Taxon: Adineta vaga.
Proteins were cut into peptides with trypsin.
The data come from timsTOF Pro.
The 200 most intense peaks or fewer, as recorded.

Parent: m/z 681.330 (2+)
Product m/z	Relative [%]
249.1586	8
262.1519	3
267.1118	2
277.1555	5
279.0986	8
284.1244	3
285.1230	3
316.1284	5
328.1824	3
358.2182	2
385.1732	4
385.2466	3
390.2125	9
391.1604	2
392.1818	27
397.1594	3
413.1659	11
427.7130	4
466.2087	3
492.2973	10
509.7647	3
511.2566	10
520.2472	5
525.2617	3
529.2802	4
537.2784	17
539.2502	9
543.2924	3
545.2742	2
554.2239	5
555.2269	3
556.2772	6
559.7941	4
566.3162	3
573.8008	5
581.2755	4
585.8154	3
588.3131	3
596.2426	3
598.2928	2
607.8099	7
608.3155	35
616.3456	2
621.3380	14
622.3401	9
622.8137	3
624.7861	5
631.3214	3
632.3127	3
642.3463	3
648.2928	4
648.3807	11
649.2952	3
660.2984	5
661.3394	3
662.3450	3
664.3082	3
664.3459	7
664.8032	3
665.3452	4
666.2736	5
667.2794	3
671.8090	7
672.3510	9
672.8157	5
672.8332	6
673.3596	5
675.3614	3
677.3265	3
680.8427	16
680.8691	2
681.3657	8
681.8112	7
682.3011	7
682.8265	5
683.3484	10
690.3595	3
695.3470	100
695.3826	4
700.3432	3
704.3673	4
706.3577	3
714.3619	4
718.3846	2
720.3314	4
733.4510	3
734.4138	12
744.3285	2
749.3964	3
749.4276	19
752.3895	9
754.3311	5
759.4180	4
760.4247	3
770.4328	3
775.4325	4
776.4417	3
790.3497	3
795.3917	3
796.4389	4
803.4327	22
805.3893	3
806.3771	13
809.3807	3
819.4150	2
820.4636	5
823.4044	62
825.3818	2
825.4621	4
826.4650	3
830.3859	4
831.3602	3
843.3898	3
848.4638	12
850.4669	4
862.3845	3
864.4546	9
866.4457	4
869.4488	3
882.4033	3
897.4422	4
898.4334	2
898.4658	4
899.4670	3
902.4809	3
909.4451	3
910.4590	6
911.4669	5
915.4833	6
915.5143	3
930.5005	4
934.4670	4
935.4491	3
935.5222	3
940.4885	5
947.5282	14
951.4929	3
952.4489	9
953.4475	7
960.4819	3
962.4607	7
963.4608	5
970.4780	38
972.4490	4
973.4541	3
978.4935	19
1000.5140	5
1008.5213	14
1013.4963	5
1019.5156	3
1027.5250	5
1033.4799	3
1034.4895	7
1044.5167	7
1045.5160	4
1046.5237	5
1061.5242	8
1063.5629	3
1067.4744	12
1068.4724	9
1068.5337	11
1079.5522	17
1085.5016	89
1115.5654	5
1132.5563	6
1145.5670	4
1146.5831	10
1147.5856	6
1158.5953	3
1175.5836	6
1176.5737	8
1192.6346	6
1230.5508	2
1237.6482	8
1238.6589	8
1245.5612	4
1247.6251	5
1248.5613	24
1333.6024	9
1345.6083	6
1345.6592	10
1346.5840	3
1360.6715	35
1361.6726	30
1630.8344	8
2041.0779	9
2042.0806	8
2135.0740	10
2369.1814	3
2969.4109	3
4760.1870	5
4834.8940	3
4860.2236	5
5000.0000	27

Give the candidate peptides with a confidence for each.
IYDFQSAFQSR
Probability correct: 99%

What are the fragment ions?
695.3470 [y6]; 1085.5016 [y9]; 823.4044 [y7]; 970.4780 [y8]; 608.3155 [y5]; 392.1818 [b3]; 1248.5613 [y10]; 537.2784 [y4]; 806.3771 [y7-NH3]; 511.2566 [a4]; 390.2125 [y3]; 539.2502 [b4]; 249.1586 [a2]; 279.0986 [internal YD]; 624.7861 [y10++]; 554.2239 [internal YDFQ]; 277.1555 [b2]; 520.2472 [y4-NH3]; 972.4490 [b8]; 555.2269 [internal YDFQ 13C]; 805.3893 [y7-H2O]; 973.4541 [b8 13C]; 262.1519 [y2]; 825.3818 [b7]; 1230.5508 [y10-H2O]; 391.1604 [internal DFQ]